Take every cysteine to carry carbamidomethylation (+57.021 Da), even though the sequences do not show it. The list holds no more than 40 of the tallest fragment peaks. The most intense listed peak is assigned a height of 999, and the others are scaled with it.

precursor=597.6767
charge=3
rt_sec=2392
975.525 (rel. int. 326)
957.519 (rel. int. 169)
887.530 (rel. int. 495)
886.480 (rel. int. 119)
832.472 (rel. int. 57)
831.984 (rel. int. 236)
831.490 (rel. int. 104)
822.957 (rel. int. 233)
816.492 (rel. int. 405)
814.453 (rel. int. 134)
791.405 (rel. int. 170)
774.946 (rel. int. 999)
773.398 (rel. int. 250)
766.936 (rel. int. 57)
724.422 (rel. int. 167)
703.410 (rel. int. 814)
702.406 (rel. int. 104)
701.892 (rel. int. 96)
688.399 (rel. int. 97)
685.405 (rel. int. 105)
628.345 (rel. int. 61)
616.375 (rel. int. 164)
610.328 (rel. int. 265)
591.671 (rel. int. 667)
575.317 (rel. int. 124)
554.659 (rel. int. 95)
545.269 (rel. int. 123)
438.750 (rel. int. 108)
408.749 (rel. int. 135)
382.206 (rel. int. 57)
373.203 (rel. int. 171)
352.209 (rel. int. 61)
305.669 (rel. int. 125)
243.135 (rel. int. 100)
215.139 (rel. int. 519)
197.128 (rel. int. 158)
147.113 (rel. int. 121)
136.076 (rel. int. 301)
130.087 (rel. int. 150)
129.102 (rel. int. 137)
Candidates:
1. ELTQRYLALSARLEK	99%
PTMs: none | Error: +1.8 ppm | Species: Homo sapiens | Observed mass: 1790.008 Da | Order taken from the database: Q4-R5, A11-R12, L13-E14
Marked peaks: 129.102 y1-H2O, 130.087 y1-NH3, 136.076 Y immonium, 147.113 y1, 215.139 a2, 243.135 b2, 305.669 b5-H2O²⁺, 352.209 y6²⁺, 408.749 y7²⁺, 554.659 y14³⁺, 591.671 p-H2O³⁺, 610.328 b5-H2O, 616.375 y5, 628.345 b5, 685.405 y6-H2O, 701.892 b12²⁺, 703.410 y6, 724.422 y12²⁺, 773.398 b6-H2O, 774.946 y13²⁺, 791.405 b6, 816.492 y7, 822.957 b14²⁺, 831.490 y14²⁺, 886.480 b7-H2O, 887.530 y8, 957.519 b8-H2O, 975.525 b8

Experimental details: The sample analysed here came from Homo sapiens. enzyme=trypsin. Peptide fragmentation: HCD.